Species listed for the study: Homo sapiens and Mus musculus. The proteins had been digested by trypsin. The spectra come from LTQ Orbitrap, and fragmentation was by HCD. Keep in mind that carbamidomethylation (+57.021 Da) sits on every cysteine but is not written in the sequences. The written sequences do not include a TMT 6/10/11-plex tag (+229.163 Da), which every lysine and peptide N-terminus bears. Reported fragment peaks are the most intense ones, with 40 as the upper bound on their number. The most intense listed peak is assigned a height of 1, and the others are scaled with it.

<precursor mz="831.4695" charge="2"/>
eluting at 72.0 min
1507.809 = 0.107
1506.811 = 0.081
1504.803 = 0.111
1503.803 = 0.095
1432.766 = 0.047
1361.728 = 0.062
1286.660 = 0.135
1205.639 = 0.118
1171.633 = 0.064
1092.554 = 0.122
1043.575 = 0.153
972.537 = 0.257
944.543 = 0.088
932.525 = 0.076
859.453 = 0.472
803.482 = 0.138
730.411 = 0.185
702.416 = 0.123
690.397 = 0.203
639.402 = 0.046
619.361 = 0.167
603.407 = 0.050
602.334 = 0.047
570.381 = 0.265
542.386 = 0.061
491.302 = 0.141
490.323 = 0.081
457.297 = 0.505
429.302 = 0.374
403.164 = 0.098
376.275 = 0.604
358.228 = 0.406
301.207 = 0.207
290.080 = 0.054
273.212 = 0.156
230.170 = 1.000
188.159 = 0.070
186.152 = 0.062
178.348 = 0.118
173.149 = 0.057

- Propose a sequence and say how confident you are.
  AGVLCELAQDK
Certainty: almost certain

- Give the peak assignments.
  230.17 (whole tag) | 273.21 (a1) | 290.08 (internal-CE) | 301.21 (b1) | 358.23 (b2) | 376.28 (y1) | 403.16 (internal-LCE) | 429.30 (a3) | 457.30 (b3) | 491.30 (y2) | 542.39 (a4) | 570.38 (b4) | 602.33 (y3-NH3) | 619.36 (y3) | 690.40 (y4) | 702.42 (a5) | 730.41 (b5) | 803.48 (y5) | 859.45 (b6) | 932.53 (y6) | 944.54 (a7) | 972.54 (b7) | 1043.58 (b8) | 1092.55 (y7) | 1171.63 (b9) | 1205.64 (y8) | 1286.66 (b10) | 1361.73 (y10)